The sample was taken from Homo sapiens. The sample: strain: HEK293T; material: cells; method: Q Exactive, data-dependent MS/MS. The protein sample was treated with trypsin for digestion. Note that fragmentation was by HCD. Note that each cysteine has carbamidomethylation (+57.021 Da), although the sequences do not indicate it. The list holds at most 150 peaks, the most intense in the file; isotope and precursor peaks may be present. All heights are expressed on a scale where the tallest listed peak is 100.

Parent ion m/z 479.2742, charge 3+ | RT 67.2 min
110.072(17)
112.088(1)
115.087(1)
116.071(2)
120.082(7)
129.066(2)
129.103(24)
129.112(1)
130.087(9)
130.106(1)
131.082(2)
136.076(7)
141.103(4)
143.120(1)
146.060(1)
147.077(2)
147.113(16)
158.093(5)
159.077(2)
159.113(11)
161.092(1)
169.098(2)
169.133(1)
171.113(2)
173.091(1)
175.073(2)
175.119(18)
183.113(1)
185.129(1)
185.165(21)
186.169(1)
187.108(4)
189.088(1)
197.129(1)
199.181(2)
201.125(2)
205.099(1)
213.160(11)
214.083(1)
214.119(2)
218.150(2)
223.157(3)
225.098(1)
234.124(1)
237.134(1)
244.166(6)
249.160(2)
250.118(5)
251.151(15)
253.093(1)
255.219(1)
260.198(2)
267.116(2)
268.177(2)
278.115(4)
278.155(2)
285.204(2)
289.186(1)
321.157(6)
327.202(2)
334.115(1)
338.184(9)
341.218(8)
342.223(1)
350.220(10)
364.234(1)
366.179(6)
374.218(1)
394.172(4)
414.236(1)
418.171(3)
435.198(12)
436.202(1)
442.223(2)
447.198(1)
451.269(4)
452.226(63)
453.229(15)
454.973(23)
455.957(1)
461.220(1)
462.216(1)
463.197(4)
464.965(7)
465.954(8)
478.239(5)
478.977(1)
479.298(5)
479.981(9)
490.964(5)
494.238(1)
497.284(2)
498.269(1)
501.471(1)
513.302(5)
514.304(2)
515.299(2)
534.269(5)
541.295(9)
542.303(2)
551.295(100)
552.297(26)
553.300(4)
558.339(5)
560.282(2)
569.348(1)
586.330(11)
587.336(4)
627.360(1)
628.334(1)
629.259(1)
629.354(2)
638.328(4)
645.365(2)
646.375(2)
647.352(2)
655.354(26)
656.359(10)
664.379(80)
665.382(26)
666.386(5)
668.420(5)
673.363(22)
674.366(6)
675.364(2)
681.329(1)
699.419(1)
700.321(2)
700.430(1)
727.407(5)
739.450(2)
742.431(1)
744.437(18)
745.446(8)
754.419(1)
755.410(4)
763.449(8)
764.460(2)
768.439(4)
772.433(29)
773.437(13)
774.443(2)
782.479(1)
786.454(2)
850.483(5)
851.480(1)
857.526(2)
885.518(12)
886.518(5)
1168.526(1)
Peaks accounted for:
175.119  y1
338.184  y2
452.226  y3
551.295  y4
664.379  y5
763.449  y6
850.483  y7
285.204  b2
515.299  b4
586.330  b5
673.363  b6
772.433  b7
885.518  b8
158.093  y1-NH3
321.157  y2-NH3
435.198  y3-NH3
534.269  y4-NH3
647.352  y5-NH3
268.177  b2-NH3
497.284  b4-H2O
498.269  b4-NH3
655.354  b6-H2O
754.419  b7-H2O
755.410  b7-NH3
558.339  a5
645.365  a6
744.437  a7
857.526  a8
131.082  internal-AS-CO
159.077  internal-AS
159.113  internal-SV-CO
169.098  internal-SV-H2O
173.091  internal-TA
185.165  internal-VL-CO
187.108  internal-SV
213.160  internal-VL
214.119  internal-VN
250.118  internal-NY-CO
278.115  internal-NY
327.202  internal-LVN
112.088  immonium R-NH3
136.076  immonium Y
186.169  internal-VL-CO 13C
436.202  y3-NH3 13C
453.229  y3 13C
552.297  y4 13C
553.300  y4 13C2
587.336  b5 13C
656.359  b6-H2O 13C
665.382  y5 13C
666.386  y5 13C2
674.366  b6 13C
675.364  b6 13C2
745.446  a7 13C
773.437  b7 13C
774.443  b7 13C2
851.480  y7 13C
886.518  b8 13C
Best match: KRETASVLVNYR (confidence 99%)
PTMs: none | Formula: C62H106N20O19 | Protein: Intersectin-2 (ITSN2, Q9NZM3) | Protein positions: 752-763 | Stretches of unproven order: K1-R2, E3-T4